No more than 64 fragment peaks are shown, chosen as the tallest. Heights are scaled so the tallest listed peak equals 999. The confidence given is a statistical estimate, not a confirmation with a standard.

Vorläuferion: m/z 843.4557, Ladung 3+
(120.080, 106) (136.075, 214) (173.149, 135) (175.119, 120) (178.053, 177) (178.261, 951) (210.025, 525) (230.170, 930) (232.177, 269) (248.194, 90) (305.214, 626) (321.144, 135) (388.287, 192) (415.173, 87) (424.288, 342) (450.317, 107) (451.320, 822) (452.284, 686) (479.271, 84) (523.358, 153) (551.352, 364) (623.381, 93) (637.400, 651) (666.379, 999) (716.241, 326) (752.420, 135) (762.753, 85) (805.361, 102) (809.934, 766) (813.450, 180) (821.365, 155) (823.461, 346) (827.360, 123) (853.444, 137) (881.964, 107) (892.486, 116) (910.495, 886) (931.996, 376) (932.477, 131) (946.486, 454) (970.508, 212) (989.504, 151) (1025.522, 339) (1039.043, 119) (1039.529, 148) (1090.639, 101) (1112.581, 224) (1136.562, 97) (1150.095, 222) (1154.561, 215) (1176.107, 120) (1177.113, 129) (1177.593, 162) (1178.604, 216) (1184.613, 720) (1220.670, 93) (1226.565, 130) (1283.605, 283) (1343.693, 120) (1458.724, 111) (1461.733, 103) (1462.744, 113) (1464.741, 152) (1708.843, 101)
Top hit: (tmtpro)-FVDFK(tmtpro)EEDSGEWK(tmtpro) (prob. 99%)
Modified residues: a TMTpro tag on the N-terminus, a TMTpro tag on K5 and a TMTpro tag on K13 | Molecular formula: C98[13C]21H177N19[15N]6O34 | Calculated mass: 2527.3416 Da | Intensity explained: 55% | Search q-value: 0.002 | Protein: Myomesin 2 (Myom2, Q14BI5) | Residues: 848-860 | Residues the ladder does not order: none
Fragment matches: 666.379 -> b(3); 910.495 -> y(5); 451.320 -> y(1); 809.934 -> b(8)^2+; 452.284 -> b(1); 637.400 -> y(2); 305.214 -> intact tag; 946.486 -> b(11)^2+; 931.996 -> y(10)^2+; 551.352 -> b(2); 823.461 -> y(4); 424.288 -> a(1); 1025.522 -> y(6); 1283.605 -> y(8); 1154.561 -> y(7); 813.450 -> b(4); 523.358 -> a(2); 989.504 -> y(11)^2+; 1039.529 -> b(12)^2+; 853.444 -> b(9)^2+; 752.420 -> b(7)^2+; 1039.043 -> y(12)^2+; 892.486 -> y(5)-H2O; 881.964 -> b(10)^2+; 120.080 -> imm(F); 1136.562 -> y(7)-H2O; 623.381 -> b(5)^2+

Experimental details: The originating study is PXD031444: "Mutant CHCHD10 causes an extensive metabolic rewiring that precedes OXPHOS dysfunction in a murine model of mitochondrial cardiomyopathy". Derived from Mus musculus. Experimental condition: material: heart. Digestion enzyme: trypsin. Spectra were recorded on Orbitrap Fusion Lumos using HCD fragmentation.